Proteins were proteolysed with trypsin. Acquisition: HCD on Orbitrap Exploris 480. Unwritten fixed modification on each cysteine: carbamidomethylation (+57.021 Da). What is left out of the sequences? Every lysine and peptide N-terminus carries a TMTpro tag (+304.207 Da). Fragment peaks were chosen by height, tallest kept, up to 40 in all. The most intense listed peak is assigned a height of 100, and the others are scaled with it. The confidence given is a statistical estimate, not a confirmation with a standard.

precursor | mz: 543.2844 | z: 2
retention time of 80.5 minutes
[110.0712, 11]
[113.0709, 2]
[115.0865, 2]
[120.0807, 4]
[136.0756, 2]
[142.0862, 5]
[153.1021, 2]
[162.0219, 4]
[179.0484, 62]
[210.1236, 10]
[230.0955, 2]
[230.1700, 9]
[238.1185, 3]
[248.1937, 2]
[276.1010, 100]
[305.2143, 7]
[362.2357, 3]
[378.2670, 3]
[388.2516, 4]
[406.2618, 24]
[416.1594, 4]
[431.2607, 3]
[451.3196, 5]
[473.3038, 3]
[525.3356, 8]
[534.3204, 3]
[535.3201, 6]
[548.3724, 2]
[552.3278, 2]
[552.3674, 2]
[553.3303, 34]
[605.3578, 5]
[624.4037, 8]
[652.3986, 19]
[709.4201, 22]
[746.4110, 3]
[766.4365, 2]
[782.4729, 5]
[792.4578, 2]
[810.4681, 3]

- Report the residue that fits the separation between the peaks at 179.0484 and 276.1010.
  The interval measures 97.0526 and matches proline (P), residue mass 97.0528.

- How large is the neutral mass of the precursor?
  1084.554 Da, from (m/z − 1.00728) × 2.

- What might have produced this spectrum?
  TFVGTPC, probability 99%

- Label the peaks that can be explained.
  276.1010 = y2, 179.0484 = y1, 553.3303 = b2, 406.2618 = b1, 709.4201 = b4, 652.3986 = b3, 525.3356 = a2, 624.4037 = a3, 305.2143 = cleaved tag, 535.3201 = b2-H2O, 782.4729 = a5, 416.1594 = y4-H2O, 120.0807 = F immonium, 378.2670 = a1, 810.4681 = b5, 792.4578 = b5-H2O